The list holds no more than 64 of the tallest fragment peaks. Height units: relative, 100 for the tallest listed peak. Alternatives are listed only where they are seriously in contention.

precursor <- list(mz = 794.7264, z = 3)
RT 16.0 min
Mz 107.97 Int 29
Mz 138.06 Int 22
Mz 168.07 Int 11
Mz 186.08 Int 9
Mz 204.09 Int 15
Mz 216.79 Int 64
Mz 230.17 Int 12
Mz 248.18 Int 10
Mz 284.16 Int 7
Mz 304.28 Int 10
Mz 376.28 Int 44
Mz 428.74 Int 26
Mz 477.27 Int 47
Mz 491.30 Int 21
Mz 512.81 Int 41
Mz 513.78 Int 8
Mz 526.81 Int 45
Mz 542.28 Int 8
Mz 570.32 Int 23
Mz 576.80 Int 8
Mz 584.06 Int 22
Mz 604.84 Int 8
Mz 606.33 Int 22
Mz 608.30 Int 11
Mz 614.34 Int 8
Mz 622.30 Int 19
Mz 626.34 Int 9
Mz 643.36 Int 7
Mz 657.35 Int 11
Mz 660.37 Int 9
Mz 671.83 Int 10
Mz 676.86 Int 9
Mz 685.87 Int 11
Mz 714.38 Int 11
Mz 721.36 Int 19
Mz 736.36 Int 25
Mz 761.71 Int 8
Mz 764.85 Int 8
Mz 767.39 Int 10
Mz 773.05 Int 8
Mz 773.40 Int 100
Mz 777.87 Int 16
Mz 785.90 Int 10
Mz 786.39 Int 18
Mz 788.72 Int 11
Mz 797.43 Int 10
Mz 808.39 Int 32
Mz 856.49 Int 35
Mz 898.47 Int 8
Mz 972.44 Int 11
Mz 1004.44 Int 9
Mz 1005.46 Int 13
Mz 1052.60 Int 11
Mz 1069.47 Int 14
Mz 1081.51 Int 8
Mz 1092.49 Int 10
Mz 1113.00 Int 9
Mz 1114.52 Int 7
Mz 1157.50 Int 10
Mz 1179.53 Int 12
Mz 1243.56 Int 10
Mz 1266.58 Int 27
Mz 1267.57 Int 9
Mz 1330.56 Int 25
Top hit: (+229.16)-RSPATNPVSSSGGM(+15.99)SDDDK(+229.16) - confident, 99%
Modified residues: a TMT 6/10/11-plex tag on the N-terminus, oxidation on M14 and a TMT 6/10/11-plex tag on K19 | Molecular formula: C90[13C]8H162N26[15N]2O38S | Monoisotopic mass: 2381.1535 Da | Cleavages seen: 12 of 18
Fragment assignments: prec-CH4SO+++ (773.40) | b7++ (477.27) | b8++ (526.81) | y1+ (376.28) | b6+ (856.49) | y5+ (808.39) | b6++ (428.74) | y11+ (1330.56) | b9++ (570.32) | y3+ (606.33) | y2+ (491.30) | y4+ (721.36) | y8+ (1069.47) | y8-CH4SO+ (1005.46) | y10-CH4SO+ (1179.53) | cleaved tag (230.17) | prec-H2O+++ (788.72) | b11++ (657.35) | b12++ (685.87) | b13++ (714.38) | b8+ (1052.60) | b12-H2O++ (676.86) | b10-H2O++ (604.84)

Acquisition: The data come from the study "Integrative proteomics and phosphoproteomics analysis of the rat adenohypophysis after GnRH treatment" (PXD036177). The sample originates from Rattus norvegicus. Sample details: material: adenohypophysis; multiplexed conditions: negative control and GnRH (gonadorelin) treated. Enzyme used for proteolysis: trypsin. Fragmentation by HCD; spectra measured on Q Exactive HF.